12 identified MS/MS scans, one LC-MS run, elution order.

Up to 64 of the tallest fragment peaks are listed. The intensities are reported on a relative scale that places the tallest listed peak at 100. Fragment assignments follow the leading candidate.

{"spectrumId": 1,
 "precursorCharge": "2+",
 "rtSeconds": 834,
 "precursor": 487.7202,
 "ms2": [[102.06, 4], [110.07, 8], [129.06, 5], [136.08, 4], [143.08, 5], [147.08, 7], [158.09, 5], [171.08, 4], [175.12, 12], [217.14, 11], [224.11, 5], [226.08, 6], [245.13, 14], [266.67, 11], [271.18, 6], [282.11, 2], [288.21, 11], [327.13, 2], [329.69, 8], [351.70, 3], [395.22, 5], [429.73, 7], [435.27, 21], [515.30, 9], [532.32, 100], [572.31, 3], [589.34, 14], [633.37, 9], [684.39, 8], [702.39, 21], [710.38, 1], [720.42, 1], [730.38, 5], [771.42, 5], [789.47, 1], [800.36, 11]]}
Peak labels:
- 175.12: y(1)+ +R
- 288.21: y(2)+ +L
- 435.27: y(3)+ +F
- 532.32: y(4)+ +P
- 266.67: y(4)++
- 633.37: y(5)+ +T
- 800.36: y(6)+ +S(ph)
- 158.09: y(1)-NH3+
- 271.18: y(2)-NH3+
- 515.30: y(4)-NH3+
- 702.39: y(6)-H3PO4+
- 351.70: y(6)-H3PO4++
- 395.22: y(7)-H3PO4++
- 147.08: a(2)+
Candidates:
  SSS(ph)TPFLR - 0.95
Theoretical neutral mass: 973.4270 Da
Backbone bonds with an ion: 6 of 7

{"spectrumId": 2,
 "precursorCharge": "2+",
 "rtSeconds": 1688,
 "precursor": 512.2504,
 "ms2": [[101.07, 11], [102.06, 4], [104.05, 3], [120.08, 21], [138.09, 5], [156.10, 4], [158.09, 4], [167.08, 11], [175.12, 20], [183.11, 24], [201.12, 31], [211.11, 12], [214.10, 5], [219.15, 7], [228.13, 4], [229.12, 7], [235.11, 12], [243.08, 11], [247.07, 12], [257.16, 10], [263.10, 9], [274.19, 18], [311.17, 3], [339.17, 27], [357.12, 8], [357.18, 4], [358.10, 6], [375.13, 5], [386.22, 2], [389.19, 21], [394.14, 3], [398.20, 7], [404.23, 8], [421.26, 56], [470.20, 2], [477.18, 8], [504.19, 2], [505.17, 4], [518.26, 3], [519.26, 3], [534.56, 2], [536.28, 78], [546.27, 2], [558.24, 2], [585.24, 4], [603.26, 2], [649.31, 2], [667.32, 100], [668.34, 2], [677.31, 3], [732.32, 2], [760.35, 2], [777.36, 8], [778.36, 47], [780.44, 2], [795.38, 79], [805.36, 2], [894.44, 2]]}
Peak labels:
- 175.12: y(1)+ +R
- 274.19: y(2)+ +V
- 421.26: y(3)+ +F
- 536.28: y(4)+ +D
- 667.32: y(5)+ +M
- 795.38: y(6)+ +Q
- 398.20: y(6)++
- 894.44: y(7)+ +V
- 229.12: b(2)+ +EV
- 357.18: b(3)+ +Q
- 158.09: y(1)-NH3+
- 257.16: y(2)-NH3+
- 404.23: y(3)-NH3+
- 519.26: y(4)-NH3+
- 649.31: y(5)-H2O+
- 777.36: y(6)-H2O+
- 778.36: y(6)-NH3+
- 389.19: y(6)-H2O++
- 211.11: b(2)-H2O+
- 339.17: b(3)-H2O+
- 585.24: b(5)-H2O+
- 732.32: b(6)-H2O+
- 102.06: a(1)+
- 201.12: a(2)+
- 228.13: int(VQ)
- 235.11: int(DF-CO)
- 247.07: int(MD)
- 263.10: int(DF)
- 375.13: int(QMD)
- 101.07: imm Q
- 104.05: imm M
- 120.08: imm F
Candidates:
  EVQMDFVR - 0.99
Theoretical neutral mass: 1022.4855 Da
Backbone bonds with an ion: 7 of 7

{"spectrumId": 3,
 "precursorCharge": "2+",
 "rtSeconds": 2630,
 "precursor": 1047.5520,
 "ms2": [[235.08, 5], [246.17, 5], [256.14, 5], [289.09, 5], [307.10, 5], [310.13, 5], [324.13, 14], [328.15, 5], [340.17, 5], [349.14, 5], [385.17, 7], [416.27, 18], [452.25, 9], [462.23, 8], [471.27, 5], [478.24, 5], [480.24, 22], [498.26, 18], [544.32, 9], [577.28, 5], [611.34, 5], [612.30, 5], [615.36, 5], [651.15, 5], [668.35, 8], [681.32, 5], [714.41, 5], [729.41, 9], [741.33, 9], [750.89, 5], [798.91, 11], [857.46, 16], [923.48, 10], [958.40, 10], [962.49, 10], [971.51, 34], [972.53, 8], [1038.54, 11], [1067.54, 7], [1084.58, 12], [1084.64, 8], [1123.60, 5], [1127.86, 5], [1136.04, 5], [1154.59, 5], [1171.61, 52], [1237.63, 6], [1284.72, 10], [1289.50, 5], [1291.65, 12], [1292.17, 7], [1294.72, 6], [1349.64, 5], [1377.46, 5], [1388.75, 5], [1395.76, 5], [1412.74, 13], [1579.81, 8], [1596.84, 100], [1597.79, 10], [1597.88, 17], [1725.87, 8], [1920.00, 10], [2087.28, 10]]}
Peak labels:
- 416.27: y(4)+
- 544.32: y(5)+ +Q
- 615.36: y(6)+ +A
- 729.41: y(7)+ +N
- 857.46: y(8)+ +Q
- 971.51: y(9)+ +N
- 1084.58: y(10)+ +I
- 1171.61: y(11)+ +S
- 1284.72: y(12)+ +L
- 1412.74: y(13)+ +Q
- 1596.84: y(15)+ +PS
- 1725.87: y(16)+ +E
- 962.49: y(18)++ +PT
- 498.26: b(5)+
- 923.48: b(9)+
- 1123.60: b(11)+ +SI
- 1237.63: b(12)+ +N
- 1920.00: b(19)+
- 1154.59: y(11)-NH3+
- 1395.76: y(13)-NH3+
- 1579.81: y(15)-NH3+
- 480.24: b(5)-H2O+
- 1038.54: prec-H2O++
- 328.15: int(PTE)
Candidates:
  IGPTEPSQLSINQNAQGLAR - 0.99
Theoretical neutral mass: 2093.0865 Da
Backbone bonds with an ion: 14 of 19

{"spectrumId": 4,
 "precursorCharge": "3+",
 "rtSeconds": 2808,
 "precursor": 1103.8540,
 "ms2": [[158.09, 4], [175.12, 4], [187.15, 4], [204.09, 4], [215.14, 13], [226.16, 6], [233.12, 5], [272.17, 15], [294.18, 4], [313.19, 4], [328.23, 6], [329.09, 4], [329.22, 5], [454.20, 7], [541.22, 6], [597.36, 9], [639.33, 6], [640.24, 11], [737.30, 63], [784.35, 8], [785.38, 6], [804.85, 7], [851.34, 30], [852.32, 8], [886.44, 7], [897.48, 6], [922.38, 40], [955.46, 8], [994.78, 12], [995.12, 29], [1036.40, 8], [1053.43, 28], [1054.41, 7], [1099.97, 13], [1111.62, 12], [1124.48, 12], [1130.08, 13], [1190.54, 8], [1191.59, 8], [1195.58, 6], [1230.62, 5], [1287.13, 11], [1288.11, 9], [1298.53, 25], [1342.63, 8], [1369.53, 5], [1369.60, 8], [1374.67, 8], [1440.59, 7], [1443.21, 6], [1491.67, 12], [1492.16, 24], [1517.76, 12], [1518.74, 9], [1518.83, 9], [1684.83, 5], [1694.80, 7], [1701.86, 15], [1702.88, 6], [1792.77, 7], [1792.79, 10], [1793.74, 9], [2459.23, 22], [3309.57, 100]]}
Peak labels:
- 175.12: y(1)+ +R
- 272.17: y(2)+ +P
- 640.24: y(5)+ +SNS(ph)
- 737.30: y(6)+ +P
- 851.34: y(7)+ +N
- 922.38: y(8)+ +A
- 1053.43: y(9)+ +M
- 1298.53: y(12)+ +SSA
- 1440.59: y(14)+ +AA
- 804.85: y(16)++ +PA
- 1792.77: y(18)+ +PS
- 1099.97: y(22)++
- 1491.67: y(30)++
- 994.78: y(30)+++
- 215.14: b(2)+ +TL
- 328.23: b(3)+ +L
- 597.36: b(6)+ +PAT
- 886.44: b(9)+ +SDS
- 1111.62: b(11)+ +PK
- 1517.76: b(15)+
- 1701.86: b(17)+ +PS
- 2459.23: b(26)+
- 1287.13: b(27)++ +N
- 639.33: y(6)-H3PO4+
- 1036.40: y(9)-NH3+
- 1342.63: y(14)-H3PO4+
- 1694.80: y(18)-H3PO4+
- 1684.83: b(17)-NH3+
- 187.15: a(2)+
- 3309.57: prec+
- 226.16: int(PK)
- 313.19: int(SPK)
- 995.12: y(30)+++ iso1
Candidates:
  TLLPATSDSPKPPPDPSPAAASSAMANPSNS(ph)PR - 0.90
  TLLPATSDSPKPPPDPSPAAASSAMANPS(ph)NSPR - 0.10
Localization is not certain.
Theoretical neutral mass: 3308.5384 Da
Backbone bonds with an ion: 16 of 32

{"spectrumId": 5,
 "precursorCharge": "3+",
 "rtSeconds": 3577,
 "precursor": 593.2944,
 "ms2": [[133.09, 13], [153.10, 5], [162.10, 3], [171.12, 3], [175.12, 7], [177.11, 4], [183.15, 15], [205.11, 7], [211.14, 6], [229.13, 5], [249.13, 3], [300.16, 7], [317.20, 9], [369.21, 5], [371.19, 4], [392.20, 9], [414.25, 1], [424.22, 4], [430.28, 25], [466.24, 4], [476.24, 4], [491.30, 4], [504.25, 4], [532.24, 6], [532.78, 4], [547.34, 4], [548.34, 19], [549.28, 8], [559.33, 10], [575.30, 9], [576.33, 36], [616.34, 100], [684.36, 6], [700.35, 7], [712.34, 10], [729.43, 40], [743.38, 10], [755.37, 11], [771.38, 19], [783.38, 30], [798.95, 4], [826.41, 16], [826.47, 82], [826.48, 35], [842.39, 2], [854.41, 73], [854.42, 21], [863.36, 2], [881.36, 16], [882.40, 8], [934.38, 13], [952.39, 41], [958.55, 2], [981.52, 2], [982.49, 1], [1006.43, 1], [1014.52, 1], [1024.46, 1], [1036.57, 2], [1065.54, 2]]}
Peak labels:
- 175.12: y(1)+ +R
- 317.20: y(3)+ +AA
- 430.28: y(4)+ +L
- 559.33: y(5)+ +E
- 616.34: y(6)+ +G
- 729.43: y(7)+ +L
- 826.48: y(8)+ +P
- 798.95: y(15)++
- 881.36: b(7)+
- 952.39: b(8)+ +A
- 229.13: y(2)-NH3+
- 300.16: y(6)-NH3++
- 549.28: b(5)-H3PO4+
- 712.34: b(6)-H3PO4+
- 783.38: b(7)-H3PO4+
- 863.36: b(7)-H2O+
- 392.20: b(7)-H3PO4++
- 854.42: b(8)-H3PO4+
- 934.38: b(8)-H2O+
- 476.24: b(9)-H3PO4++
- 532.78: b(10)-H3PO4++
- 171.12: int(LG)
- 183.15: int(PL-CO)
- 211.14: int(PL)
- 700.35: int(PPRDYA)
Candidates:
  T(ph)PPRDYAAPLGELAAR - 0.99
Theoretical neutral mass: 1776.8560 Da
Backbone bonds with an ion: 9 of 15

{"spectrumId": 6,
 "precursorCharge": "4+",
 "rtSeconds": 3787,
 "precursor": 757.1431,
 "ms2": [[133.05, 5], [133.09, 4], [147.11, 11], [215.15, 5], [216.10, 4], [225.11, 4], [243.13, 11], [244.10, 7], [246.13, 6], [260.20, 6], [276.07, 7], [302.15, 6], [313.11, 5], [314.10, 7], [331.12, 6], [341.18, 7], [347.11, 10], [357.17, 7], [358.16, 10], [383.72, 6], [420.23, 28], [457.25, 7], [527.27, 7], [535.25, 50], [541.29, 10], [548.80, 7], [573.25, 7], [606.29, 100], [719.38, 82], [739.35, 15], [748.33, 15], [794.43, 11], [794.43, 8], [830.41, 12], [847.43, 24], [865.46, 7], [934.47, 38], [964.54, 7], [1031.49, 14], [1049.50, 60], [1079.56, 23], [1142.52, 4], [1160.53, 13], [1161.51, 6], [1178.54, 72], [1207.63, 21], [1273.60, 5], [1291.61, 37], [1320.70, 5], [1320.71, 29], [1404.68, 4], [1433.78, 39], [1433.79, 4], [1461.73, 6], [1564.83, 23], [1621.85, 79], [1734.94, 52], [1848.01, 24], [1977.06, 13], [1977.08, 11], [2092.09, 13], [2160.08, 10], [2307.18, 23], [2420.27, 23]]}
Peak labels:
- 147.11: y(1)+ +K
- 260.20: y(2)+ +L
- 420.23: y(3)+ +C(cam)
- 535.25: y(4)+ +D
- 606.29: y(5)+ +A
- 719.38: y(6)+ +I
- 847.43: y(7)+ +Q
- 934.47: y(8)+ +S
- 1049.50: y(9)+ +D
- 1178.54: y(10)+ +E
- 1291.61: y(11)+ +L
- 1461.73: y(13)+ +GL
- 341.18: b(6)++
- 794.43: b(7)+ +L
- 865.46: b(8)+ +A
- 964.54: b(9)+ +V
- 1079.56: b(10)+ +D
- 1207.63: b(11)+ +Q
- 1320.70: b(12)+ +L
- 1433.79: b(13)+ +L
- 1564.83: b(14)+ +M
- 1621.85: b(15)+ +G
- 541.29: b(15)+++
- 1734.94: b(16)+ +L
- 1848.01: b(17)+ +L
- 1977.06: b(18)+ +E
- 2092.09: b(19)+ +D
- 2307.18: b(21)+ +SQ
- 2420.27: b(22)+ +I
- 830.41: y(7)-NH3+
- 1031.49: y(9)-H2O+
- 1160.53: y(10)-H2O+
- 1161.51: y(10)-NH3+
- 1273.60: y(11)-H2O+
- 216.10: int(SQ)
- 243.13: int(LE)
- 302.15: int(LMG)
- 313.11: int(DSQ-H2O)
- 331.12: int(DSQ)
- 358.16: int(LED)
Candidates:
  KRGDSHLAVDQLLMGLLEDSQIADC(cam)LK - 0.99
Theoretical neutral mass: 3024.5372 Da
Backbone bonds with an ion: 21 of 26

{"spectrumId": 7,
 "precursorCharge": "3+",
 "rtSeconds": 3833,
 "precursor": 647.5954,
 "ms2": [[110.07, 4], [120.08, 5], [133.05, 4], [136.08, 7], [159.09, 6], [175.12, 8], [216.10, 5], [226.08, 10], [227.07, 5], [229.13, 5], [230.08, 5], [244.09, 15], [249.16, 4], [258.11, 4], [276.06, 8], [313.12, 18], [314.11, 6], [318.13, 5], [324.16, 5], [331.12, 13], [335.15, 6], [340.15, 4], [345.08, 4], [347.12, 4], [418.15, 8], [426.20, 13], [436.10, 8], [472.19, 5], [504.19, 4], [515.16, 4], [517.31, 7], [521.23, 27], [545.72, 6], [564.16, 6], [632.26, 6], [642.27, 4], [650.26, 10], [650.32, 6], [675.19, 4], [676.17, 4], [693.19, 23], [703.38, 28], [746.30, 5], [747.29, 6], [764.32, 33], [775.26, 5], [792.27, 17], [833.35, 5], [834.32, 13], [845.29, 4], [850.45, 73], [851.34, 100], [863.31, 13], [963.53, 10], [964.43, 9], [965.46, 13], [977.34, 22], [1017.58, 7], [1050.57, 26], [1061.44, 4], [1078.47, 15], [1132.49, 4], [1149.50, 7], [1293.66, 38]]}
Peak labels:
- 175.12: y(1)+ +R
- 335.15: y(2)+ +C(cam)
- 521.23: y(3)+ +W
- 650.26: y(4)+ +E
- 764.32: y(5)+ +N
- 851.34: y(6)+ +S
- 964.43: y(7)+ +I
- 1078.47: y(8)+ +N
- 1149.50: y(9)+ +A
- 833.35: y(13)++
- 276.06: b(2)+ +DC(cam)
- 436.10: b(3)+ +C(cam)
- 564.16: b(4)+ +Q
- 693.19: b(5)+ +E
- 792.27: b(6)+ +V
- 863.31: b(7)+ +A
- 977.34: b(8)+ +N
- 318.13: y(2)-NH3+
- 632.26: y(4)-H2O+
- 746.30: y(5)-H2O+
- 747.29: y(5)-NH3+
- 834.32: y(6)-NH3+
- 1061.44: y(8)-NH3+
- 1132.49: y(9)-NH3+
- 675.19: b(5)-H2O+
- 676.17: b(5)-NH3+
- 845.29: b(7)-H2O+
- 226.08: int(NE-H2O)
- 244.09: int(NE)
- 331.12: int(SNE)
- 347.12: int(WC(cam))
- 159.09: imm W
Candidates:
  DC(cam)C(cam)QEVANISNEWC(cam)R - 0.99
Theoretical neutral mass: 1939.7611 Da
Backbone bonds with an ion: 13 of 14

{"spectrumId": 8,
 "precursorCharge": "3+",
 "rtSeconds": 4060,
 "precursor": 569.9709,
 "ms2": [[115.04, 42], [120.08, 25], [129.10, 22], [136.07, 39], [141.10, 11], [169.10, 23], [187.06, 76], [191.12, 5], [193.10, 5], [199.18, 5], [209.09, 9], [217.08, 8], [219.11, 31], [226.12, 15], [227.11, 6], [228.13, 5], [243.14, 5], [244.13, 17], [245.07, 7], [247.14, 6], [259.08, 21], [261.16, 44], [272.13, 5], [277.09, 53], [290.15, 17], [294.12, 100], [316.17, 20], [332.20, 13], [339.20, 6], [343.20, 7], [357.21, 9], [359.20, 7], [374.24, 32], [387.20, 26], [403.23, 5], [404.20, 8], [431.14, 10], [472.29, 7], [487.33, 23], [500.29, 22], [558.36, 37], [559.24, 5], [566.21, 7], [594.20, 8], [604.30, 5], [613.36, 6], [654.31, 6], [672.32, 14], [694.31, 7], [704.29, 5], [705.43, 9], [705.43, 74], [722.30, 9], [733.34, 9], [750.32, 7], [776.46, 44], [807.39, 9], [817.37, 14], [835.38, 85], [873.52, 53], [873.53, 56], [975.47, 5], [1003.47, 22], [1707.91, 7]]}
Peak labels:
- 261.16: y(2)+ +NK
- 374.24: y(3)+ +I
- 487.33: y(4)+ +L
- 558.36: y(5)+ +A
- 705.43: y(6)+ +F
- 776.46: y(7)+ +A
- 873.52: y(8)+ +P
- 357.21: b(3)+ +IKD
- 672.32: b(6)+ +EEG
- 835.38: b(7)+ +Y
- 1003.47: b(9)+ +PA
- 129.10: y(1)-H2O+
- 243.14: y(2)-H2O+
- 244.13: y(2)-NH3+
- 339.20: b(3)-H2O+
- 654.31: b(6)-H2O+
- 817.37: b(7)-H2O+
- 807.39: a(7)+
- 141.10: int(PA-CO)
- 169.10: int(PA)
- 219.11: int(AF)
- 228.13: int(IN)
- 245.07: int(DE)
- 290.15: int(AFA)
- 316.17: int(PAF)
- 332.20: int(FAL)
- 387.20: int(PAFA)
- 403.23: int(AFAL)
- 431.14: int(DEEG)
- 500.29: int(PAFAL)
- 120.08: imm F
- 136.07: imm Y
Candidates:
  IKDEEGYPAFALINK - 0.99
Theoretical neutral mass: 1706.8879 Da
Backbone bonds with an ion: 9 of 14

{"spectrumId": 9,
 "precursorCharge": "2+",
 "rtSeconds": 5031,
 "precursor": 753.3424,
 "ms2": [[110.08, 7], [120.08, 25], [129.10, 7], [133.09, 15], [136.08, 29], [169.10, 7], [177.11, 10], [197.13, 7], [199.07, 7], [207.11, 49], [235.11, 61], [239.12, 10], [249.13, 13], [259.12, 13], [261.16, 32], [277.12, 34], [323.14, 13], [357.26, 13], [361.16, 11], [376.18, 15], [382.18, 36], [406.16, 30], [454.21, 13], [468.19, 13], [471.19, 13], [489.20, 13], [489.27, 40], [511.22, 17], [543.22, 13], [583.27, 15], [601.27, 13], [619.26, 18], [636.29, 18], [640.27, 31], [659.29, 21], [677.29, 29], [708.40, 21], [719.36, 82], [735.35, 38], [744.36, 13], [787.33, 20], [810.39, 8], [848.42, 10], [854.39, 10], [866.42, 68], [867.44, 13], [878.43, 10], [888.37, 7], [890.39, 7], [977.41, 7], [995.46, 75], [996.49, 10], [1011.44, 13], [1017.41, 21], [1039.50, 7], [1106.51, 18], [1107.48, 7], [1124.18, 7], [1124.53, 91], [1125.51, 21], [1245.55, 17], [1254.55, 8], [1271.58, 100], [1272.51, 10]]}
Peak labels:
- 261.16: y(2)+ +NK
- 376.18: y(3)+ +D
- 489.27: y(4)+ +L
- 719.36: y(6)+ +TE
- 866.42: y(7)+ +F
- 995.46: y(8)+ +E
- 1124.53: y(9)+ +E
- 1271.58: y(10)+ +F
- 636.29: y(10)++
- 235.11: b(2)+ +AY
- 382.18: b(3)+ +F
- 511.22: b(4)+ +E
- 640.27: b(5)+ +E
- 787.33: b(6)+ +F
- 888.37: b(7)+ +T
- 1017.41: b(8)+ +E
- 1245.55: b(10)+ +LD
- 848.42: y(7)-H2O+
- 1106.51: y(9)-H2O+
- 1107.48: y(9)-NH3+
- 1254.55: y(10)-NH3+
- 207.11: a(2)+
- 249.13: int(FT)
- 277.12: int(FE)
- 406.16: int(FEE)
- 120.08: imm F
- 136.08: imm Y
Candidates:
  AYFEEFTELDNK - 0.99
Theoretical neutral mass: 1504.6722 Da
Backbone bonds with an ion: 9 of 11

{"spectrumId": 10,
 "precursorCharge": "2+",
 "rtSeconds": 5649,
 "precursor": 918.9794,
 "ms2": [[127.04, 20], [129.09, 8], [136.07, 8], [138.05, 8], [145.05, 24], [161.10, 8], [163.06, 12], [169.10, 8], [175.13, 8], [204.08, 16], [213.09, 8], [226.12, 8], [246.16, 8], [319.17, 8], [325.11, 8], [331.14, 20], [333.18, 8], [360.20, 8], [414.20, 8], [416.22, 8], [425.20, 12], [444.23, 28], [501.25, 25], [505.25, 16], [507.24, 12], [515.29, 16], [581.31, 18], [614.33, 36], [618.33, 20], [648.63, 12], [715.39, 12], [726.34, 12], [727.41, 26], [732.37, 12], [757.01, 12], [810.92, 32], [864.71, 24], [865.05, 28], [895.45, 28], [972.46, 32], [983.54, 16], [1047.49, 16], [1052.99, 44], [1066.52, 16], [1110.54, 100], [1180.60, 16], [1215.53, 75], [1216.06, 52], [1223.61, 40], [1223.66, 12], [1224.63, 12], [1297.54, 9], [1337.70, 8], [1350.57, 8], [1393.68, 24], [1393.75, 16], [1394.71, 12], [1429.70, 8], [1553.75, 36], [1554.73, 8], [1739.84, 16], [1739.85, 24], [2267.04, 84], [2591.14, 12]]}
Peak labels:
- 333.18: y(3)+ +GEK
- 505.25: y(5)+ +TA
- 895.45: y(8)+ +YNL
- 1110.54: y(10)+ +SQ
- 1223.61: y(11)+ +I
- 1393.75: y(13)+ +GL
- 1553.75: y(14)+ +C(cam)
- 444.23: b(4)+
- 501.25: b(5)+ +G
- 614.33: b(6)+ +L
- 727.41: b(7)+ +I
- 331.14: int(AVC(cam))
- 136.07: imm Y
Candidates:
  IAVC(cam)GLISQYNLTAGEK - 0.99
Theoretical neutral mass: 1835.9451 Da
Backbone bonds with an ion: 8 of 16

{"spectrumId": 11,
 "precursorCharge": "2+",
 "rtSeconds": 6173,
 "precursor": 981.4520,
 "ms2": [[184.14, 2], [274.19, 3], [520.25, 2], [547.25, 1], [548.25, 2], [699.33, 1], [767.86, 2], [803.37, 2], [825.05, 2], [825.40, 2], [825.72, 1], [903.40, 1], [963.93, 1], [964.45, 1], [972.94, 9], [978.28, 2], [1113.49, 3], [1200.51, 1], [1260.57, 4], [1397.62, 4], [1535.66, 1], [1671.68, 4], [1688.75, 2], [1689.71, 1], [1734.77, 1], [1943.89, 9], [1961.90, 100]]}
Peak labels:
- 274.19: y(2)+ +VR
- 1113.49: y(9)+
- 1260.57: y(10)+ +F
- 1397.62: y(11)+ +H
- 699.33: y(11)++
- 767.86: y(12)++ +H
- 803.37: y(13)++ +A
- 1734.77: y(14)+ +E
- 1688.75: b(14)+
- 547.25: b(5)-H2O+
- 548.25: b(5)-NH3+
- 1200.51: b(10)-NH3+
- 1671.68: b(14)-NH3+
- 972.94: prec-NH3++
- 1961.90: prec+
Candidates:
  QVEAHHFC(cam)AHLNEDVR - 0.90
Theoretical neutral mass: 1960.8962 Da
Backbone bonds with an ion: 7 of 15

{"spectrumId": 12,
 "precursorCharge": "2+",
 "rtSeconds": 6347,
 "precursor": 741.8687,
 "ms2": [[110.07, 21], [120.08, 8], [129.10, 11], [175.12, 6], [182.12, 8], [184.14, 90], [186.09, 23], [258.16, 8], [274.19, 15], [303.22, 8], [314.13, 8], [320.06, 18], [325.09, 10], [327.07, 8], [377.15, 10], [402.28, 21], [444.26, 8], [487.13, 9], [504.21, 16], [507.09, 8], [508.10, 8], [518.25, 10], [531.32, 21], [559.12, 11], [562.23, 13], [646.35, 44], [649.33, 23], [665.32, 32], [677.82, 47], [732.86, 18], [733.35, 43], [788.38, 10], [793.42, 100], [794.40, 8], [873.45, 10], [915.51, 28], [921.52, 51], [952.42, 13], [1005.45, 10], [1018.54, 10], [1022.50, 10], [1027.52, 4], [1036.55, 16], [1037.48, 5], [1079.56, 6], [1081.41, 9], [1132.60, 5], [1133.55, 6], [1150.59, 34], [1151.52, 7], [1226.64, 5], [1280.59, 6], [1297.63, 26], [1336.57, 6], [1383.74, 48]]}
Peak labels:
- 303.22: y(2)+ +RK
- 402.28: y(3)+ +V
- 531.32: y(4)+ +E
- 646.35: y(5)+ +D
- 793.42: y(6)+ +F
- 921.52: y(7)+ +K
- 1036.55: y(8)+ +D
- 1150.59: y(9)+ +N
- 1297.63: y(10)+ +F
- 649.33: y(10)++
- 186.09: b(2)+ +AN
- 562.23: b(5)+ +FND
- 952.42: b(8)+ +KFD
- 1018.54: y(8)-H2O+
- 1132.60: y(9)-H2O+
- 1133.55: y(9)-NH3+
- 732.86: prec-H2O++
- 733.35: prec-NH3++
- 377.15: int(FND)
- 120.08: imm F
Candidates:
  ANFNDKFDEVRK - 0.99
Theoretical neutral mass: 1481.7263 Da
Backbone bonds with an ion: 9 of 11

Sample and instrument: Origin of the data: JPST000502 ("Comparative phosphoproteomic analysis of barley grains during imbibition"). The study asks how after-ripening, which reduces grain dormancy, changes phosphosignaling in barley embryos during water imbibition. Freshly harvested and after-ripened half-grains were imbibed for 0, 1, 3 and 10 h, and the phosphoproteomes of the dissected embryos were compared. Conditions of this sample: organism: Hordeum vulgare; strain: Golden Promise; material: embryo; extract: phosphopeptide enrichment (HAMMOC, titania). Digestion protease: trypsin. MS instrument: TripleTOF 5600.